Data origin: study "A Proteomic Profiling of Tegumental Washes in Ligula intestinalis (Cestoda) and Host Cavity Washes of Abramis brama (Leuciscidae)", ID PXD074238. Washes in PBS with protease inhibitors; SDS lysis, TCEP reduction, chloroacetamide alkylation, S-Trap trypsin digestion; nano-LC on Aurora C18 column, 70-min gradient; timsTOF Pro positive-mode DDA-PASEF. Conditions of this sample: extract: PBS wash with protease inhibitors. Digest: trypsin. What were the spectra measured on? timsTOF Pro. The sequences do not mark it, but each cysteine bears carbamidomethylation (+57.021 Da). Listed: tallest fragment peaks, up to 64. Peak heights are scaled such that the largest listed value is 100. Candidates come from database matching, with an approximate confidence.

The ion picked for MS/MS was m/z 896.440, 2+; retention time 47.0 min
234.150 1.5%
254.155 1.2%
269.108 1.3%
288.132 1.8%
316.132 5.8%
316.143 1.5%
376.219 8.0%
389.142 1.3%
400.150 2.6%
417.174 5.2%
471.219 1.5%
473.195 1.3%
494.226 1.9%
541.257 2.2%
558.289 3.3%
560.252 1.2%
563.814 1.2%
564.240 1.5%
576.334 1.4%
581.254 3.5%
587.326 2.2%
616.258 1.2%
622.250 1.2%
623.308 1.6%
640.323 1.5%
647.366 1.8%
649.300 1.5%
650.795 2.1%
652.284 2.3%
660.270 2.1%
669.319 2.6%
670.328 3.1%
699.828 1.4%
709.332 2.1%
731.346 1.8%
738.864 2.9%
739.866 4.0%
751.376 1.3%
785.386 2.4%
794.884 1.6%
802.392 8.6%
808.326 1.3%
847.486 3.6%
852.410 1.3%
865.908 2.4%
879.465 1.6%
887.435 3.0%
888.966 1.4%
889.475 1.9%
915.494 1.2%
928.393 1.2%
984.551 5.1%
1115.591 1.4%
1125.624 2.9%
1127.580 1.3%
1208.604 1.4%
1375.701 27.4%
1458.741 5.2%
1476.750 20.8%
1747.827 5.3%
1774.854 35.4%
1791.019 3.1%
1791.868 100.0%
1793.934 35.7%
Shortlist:
* WETPYMHSLATVAASK, 99%
Molecular formula: C81H122N20O24S | Calculated mass: 1790.8662 Da | Matched intensity: 55% | Bonds covered: 8 of 15 | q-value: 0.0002 | Stretches of unproven order: W1-E2, P4-Y5, S8-L9, T11-V12, A13-K16
Identified fragments: 376.219 = y4; 576.334 = y6; 647.366 = y7; 847.486 = y9; 984.551 = y10; 1115.591 = y11; 558.289 = y11++; 1375.701 = y13; 1476.750 = y14; 316.132 = b2; 417.174 = b3; 808.326 = b6; 1458.741 = y14-H2O; 794.884 = y15-NH3++; 699.828 = b12-H2O++; 288.132 = a2; 887.435 = prec-H2O++; 1791.868 = prec; 616.258 = internal PYMHS